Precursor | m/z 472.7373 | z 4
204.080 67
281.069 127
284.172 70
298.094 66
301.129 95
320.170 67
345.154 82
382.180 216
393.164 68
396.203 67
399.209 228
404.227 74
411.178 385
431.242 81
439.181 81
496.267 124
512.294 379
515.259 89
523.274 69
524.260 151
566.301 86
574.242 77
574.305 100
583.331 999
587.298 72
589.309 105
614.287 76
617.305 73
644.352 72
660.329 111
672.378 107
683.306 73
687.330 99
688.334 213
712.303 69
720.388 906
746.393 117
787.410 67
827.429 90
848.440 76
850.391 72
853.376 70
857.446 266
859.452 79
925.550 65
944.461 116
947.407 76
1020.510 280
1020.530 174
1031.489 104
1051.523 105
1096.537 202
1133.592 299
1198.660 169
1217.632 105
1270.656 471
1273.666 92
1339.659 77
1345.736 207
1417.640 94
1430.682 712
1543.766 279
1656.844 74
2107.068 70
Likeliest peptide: C[+57.0215]AILC[+57.0215]HIYHHALHSR - very high
Mods: carbamidomethylation on C1 and carbamidomethylation on C5; Calculated monoisotopic mass: 1886.9145 Da; Precursor error: +3.0 ppm; Bonds covered: 11 of 14; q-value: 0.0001; Source protein: Eukaryotic translation initiation factor 3 subunit C (Eif3c, Q8R1B4); Residues: 565-579; Species: Mus musculus; Precursor neutral mass: 1886.920 Da
Ions assigned: 583.331 -> y5+, 720.388 -> y6+, 1430.682 -> y11+, 1270.656 -> y10+, 411.178 -> int LC[+57.0215]H, 512.294 -> y4+, 1133.592 -> y9+, 1020.510 -> y8+, 1543.766 -> y12+, 857.446 -> y7+, 399.209 -> y3+, 382.180 -> y3-NH3+, 524.260 -> int ILC[+57.0215]H, 944.461 -> prec++, 1031.489 -> b8+, 301.129 -> int YH, 515.259 -> y12+++, 566.301 -> y5-NH3+, 345.154 -> b3+, 574.242 -> int C[+57.0215]HIY, 1656.844 -> y13+, 204.080 -> a2+, 298.094 -> int C[+57.0215]H

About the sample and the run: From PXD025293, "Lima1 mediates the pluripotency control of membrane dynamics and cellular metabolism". Biological source: Mus musculus. The sample: treatment: proximity-dependent biotinylation of Lima1 interactors; extract: anti-biotin antibody enrichment of biotinylated peptides. Proteins were digested with trypsin. The experiment used timsTOF Pro as its mass spectrometer. Where isotope peaks gave a fragment's charge, it was converted to its singly charged m/z.